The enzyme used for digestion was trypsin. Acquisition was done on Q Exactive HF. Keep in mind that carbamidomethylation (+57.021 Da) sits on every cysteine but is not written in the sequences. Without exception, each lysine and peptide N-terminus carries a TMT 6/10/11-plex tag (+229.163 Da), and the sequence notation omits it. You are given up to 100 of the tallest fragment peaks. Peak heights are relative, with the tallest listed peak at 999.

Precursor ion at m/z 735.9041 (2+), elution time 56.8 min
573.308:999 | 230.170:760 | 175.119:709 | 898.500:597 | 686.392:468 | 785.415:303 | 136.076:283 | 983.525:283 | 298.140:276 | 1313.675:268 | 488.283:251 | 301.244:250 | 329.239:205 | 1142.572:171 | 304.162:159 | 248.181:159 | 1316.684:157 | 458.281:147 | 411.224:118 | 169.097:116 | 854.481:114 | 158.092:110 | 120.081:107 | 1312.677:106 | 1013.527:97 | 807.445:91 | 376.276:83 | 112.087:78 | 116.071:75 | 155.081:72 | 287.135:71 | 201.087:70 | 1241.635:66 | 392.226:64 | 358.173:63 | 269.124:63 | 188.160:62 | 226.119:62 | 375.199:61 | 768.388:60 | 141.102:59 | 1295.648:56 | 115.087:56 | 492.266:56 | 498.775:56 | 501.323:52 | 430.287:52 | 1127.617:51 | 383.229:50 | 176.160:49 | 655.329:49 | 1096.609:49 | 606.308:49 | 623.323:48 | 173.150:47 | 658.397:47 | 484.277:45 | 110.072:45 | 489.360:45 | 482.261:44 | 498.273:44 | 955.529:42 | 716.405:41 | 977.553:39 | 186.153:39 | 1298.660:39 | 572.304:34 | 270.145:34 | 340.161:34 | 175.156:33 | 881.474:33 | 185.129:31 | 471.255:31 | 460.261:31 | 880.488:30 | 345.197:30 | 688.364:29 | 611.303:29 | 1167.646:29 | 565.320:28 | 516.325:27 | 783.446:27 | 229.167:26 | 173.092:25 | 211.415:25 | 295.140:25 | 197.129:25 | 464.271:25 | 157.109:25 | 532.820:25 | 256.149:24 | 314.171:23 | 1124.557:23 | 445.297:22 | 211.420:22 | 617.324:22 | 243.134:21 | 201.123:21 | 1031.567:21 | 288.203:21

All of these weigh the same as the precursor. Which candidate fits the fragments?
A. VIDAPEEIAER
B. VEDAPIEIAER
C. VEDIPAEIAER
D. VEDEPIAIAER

C, peptide VEDIPAEIAER. Matched b and y ions stand at 11 for A, 15 for B, 19 for C and 13 for D.

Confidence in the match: very strong, 99%
Peak labels:
175.12	y1
304.16	y2
375.20	y3
488.28	y4
617.32	y5
688.36	y6
785.42	y7
898.50	y8
1013.53	y9
1142.57	y10
329.24	b1
458.28	b2
573.31	b3
686.39	b4
783.45	b5
854.48	b6
983.53	b7
1096.61	b8
1167.65	b9
157.11	y1-H2O
158.09	y1-NH3
287.14	y2-NH3
358.17	y3-NH3
471.26	y4-NH3
768.39	y7-NH3
880.49	y8-H2O
881.47	y8-NH3
1124.56	y10-H2O
301.24	a1
430.29	a2
658.40	a4
955.53	a7
141.10	internal PA-CO
169.10	internal PA
173.09	internal AE-CO
185.13	internal IA
201.09	internal AE
243.13	internal EI
298.14	internal PAE
314.17	internal AEI
411.22	internal IPAE
482.26	internal PAEIA
611.30	internal PAEIAE
112.09	immonium R-NH3
230.17	whole tag